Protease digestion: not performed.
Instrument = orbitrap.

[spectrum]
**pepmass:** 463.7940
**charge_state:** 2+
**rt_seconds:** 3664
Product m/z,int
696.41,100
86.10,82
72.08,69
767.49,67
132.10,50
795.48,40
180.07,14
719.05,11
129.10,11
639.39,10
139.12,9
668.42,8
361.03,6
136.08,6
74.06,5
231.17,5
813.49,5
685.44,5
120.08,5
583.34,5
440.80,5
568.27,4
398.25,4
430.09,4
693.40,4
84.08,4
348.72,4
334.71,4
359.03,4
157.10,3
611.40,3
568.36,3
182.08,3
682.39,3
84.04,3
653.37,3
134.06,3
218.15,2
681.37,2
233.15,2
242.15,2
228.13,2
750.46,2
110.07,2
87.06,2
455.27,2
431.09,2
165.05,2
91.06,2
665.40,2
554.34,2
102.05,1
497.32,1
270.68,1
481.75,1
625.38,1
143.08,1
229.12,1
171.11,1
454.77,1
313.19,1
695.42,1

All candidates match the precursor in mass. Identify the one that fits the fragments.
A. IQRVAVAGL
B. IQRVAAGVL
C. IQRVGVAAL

Option B.

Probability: 0.99
Peak labels:
ion	m/z
y1	132.10
y2	231.17
y7	685.44
y8	813.49
b2	242.15
b3	398.25
b4	497.32
b5	568.36
b6	639.39
b7	696.41
b8	795.48
a6	611.40
a7	668.42
a8	767.49
precursor-NH3^2+	455.27
internal-GV-CO	129.10
internal-AA	143.08
internal-GV	157.10
internal-VA	171.11
internal-AGV	228.13
imm V	72.08
imm Q-NH3	84.04
imm L/I	86.10